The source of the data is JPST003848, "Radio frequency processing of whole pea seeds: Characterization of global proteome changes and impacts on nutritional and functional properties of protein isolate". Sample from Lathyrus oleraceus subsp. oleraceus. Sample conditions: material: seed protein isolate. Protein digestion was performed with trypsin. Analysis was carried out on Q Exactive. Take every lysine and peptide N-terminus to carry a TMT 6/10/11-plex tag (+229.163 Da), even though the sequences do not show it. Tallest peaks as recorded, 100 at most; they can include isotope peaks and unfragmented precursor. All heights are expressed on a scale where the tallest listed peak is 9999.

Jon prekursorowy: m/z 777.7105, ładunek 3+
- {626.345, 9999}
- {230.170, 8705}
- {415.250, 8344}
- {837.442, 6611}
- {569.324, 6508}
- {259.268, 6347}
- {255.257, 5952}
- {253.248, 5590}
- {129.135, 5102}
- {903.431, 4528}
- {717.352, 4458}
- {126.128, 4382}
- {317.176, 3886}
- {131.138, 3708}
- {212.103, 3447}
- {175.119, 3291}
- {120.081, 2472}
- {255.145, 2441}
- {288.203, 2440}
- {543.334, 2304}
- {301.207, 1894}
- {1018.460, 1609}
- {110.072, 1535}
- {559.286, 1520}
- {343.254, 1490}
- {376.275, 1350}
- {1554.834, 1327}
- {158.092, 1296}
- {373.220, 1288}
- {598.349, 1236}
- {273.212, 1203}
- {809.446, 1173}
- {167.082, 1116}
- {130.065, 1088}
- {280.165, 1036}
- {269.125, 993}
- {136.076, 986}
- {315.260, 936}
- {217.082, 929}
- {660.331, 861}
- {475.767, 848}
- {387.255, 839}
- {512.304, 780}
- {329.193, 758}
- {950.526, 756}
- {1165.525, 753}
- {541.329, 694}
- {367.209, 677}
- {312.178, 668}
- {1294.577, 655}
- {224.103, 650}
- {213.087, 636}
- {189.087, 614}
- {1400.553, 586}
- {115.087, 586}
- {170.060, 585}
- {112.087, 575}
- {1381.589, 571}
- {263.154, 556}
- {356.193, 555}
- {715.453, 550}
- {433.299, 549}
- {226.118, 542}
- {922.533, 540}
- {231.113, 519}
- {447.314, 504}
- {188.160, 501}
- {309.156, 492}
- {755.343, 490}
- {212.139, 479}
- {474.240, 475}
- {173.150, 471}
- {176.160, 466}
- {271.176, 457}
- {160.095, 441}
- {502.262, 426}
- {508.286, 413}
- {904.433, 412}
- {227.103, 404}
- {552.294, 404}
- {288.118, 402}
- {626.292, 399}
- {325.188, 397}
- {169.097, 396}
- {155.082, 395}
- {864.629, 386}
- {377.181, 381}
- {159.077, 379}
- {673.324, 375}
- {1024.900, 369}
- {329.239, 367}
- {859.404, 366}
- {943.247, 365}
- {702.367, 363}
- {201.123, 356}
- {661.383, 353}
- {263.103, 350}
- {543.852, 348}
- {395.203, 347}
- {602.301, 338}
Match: ANPGGPNISEFDWGTGETPR
Probability correct: 99%
Calculated monoisotopic mass: 2330.1130 Da | Error: -1.4 ppm | Intensity explained: 64% | Backbone bonds with an ion: 17 of 19 | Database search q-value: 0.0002 | Source protein: MBD domain-containing protein (KIW84_041313, A0A9D4X7X2) | Protein's organism: Pisum sativum | Measured neutral mass: 2330.110 Da | Order taken from the database: P6-N7, T18-P19
Fragment ions: 175.12 -> y(1) +R, 373.22 -> y(3) +TP, 502.26 -> y(4) +E, 559.29 -> y(5) +G, 660.33 -> y(6) +T, 717.35 -> y(7) +G, 903.43 -> y(8) +W, 1018.46 -> y(9) +D, 1165.53 -> y(10) +F, 1294.58 -> y(11) +E, 1381.59 -> y(12) +S, 301.21 -> b(1) +A, 415.25 -> b(2) +N, 512.30 -> b(3) +P, 569.32 -> b(4) +G, 626.35 -> b(5) +G, 837.44 -> b(7) +PN, 950.53 -> b(8) +I, 158.09 -> y(1)-NH3, 255.15 -> y(2)-NH3, 356.19 -> y(3)-NH3, 552.29 -> b(4)-NH3, 273.21 -> a(1), 387.26 -> a(2), 541.33 -> a(4), 598.35 -> a(5), 809.45 -> a(7), 922.53 -> a(8), 155.08 -> int PG, 159.08 -> int GT, 189.09 -> int SE-CO, 201.12 -> int IS, 212.10 -> int NP, 217.08 -> int SE, 263.10 -> int FD, 269.13 -> int NPG, 288.12 -> int TGE, 309.16 -> int PGGP, 325.19 -> int PNI, 112.09 -> immonium R-NH3, 120.08 -> immonium F, 230.17 -> cleaved tag, 126.13 -> reporter, 129.14 -> reporter, 131.14 -> reporter, 904.43 -> y(8) isotope